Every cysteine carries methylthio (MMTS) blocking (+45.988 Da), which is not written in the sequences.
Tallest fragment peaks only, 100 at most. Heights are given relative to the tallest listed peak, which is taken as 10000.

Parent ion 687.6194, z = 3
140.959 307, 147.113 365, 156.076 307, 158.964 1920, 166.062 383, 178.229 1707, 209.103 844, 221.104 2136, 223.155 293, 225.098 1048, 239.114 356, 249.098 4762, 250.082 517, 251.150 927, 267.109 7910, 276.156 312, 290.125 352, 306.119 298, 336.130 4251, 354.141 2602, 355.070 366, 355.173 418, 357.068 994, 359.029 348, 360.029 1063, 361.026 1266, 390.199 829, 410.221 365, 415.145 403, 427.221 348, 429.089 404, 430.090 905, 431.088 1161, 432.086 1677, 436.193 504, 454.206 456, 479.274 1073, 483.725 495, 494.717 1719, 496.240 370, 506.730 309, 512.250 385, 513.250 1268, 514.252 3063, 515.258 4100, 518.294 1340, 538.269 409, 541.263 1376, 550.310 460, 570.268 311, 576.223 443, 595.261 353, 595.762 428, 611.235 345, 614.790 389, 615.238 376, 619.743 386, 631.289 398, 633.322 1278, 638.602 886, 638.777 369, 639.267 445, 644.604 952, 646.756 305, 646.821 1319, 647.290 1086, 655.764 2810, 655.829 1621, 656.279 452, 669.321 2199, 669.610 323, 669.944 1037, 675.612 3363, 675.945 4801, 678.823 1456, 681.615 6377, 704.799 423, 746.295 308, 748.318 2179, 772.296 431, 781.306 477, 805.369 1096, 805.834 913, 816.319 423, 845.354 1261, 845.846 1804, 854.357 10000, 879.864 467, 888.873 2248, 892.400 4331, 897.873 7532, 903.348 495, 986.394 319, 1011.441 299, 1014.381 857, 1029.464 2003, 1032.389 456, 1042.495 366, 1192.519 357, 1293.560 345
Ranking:
* EHSPDSDTYHSGDDKNEK | 0.99
Modified residues: none
Bonds covered: 16 of 17
Protein: Zinc finger CCCH domain-containing protein 13 (Zc3h13, E9Q784)
Species: Mus musculus
Precursor neutral mass: 2059.836 Da
Interpreted peaks: 147.113 y1 | 225.098 internal HS | 239.114 a2 | 249.098 b2-H2O | 267.109 b2 | 276.156 y2 | 336.130 b3-H2O | 354.141 b3 | 390.199 y3 | 415.145 internal PDSD | 518.294 y4 | 576.223 b10-H2O²⁺ | 619.743 b11-H2O²⁺ | 633.322 y5 | 638.777 y11-NH3²⁺ | 644.604 y17³⁺ | 647.290 y11²⁺ | 681.615 p-H2O³⁺ | 704.799 y12²⁺ | 748.318 y13²⁺ | 805.369 y7 | 805.834 y14²⁺ | 845.354 y15-H2O²⁺ | 845.846 y15-NH3²⁺ | 854.357 y15²⁺ | 888.873 y16-H2O²⁺ | 892.400 y8 | 897.873 y16²⁺ | 1011.441 y9-H2O | 1014.381 b9-H2O | 1029.464 y9 | 1032.389 b9 | 1192.519 y10 | 1293.560 y11

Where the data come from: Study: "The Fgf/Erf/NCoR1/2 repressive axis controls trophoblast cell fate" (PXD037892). Sample species: Mus musculus. Recorded for this sample: strain: TSGFP trophoblast stem cell line; material: trophoblast stem cells; genotype: Tbl1x-3xFlag overexpression; treatment: PD0325901; dose: 3 µM; extract: anti-FLAG co-immunoprecipitation of nuclear extract, on-bead digest; method: Orbitrap Fusion Lumos. Protease: trypsin. The spectra were recorded with HCD fragmentation.